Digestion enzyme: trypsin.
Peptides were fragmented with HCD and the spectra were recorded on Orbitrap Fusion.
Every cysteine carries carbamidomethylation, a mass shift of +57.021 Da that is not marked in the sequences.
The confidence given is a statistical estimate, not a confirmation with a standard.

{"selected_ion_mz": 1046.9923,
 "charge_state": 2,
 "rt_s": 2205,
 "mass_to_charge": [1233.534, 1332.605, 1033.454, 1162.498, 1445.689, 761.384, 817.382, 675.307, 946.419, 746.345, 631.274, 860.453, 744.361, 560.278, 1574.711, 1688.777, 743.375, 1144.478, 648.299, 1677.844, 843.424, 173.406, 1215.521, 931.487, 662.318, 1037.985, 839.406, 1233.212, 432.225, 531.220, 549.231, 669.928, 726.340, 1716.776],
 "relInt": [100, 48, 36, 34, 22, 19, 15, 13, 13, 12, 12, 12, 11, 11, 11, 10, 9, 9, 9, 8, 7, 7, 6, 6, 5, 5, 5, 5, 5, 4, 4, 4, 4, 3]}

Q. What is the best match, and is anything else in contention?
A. VSAFNELVAESEAADQRGEA, probability 99%

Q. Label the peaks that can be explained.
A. y4 at 432.225, y5 at 560.278, b6-NH3 at 631.274, b6 at 648.299, y6 at 675.307, b7-H2O at 743.375, b7-NH3 at 744.361, y7 at 746.345, b7 at 761.384, y8 at 817.382, b8-NH3 at 843.424, b8 at 860.453, b9 at 931.487, y9 at 946.419, y10 at 1033.454, parent-H2O++ at 1037.985, y11-H2O at 1144.478, y11 at 1162.498, y12-H2O at 1215.521, y12 at 1233.534, y13 at 1332.605, y14 at 1445.689, y16 at 1688.777

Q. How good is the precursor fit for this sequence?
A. From the calculated m/z, 1046.9927, an error of -0.4 ppm follows.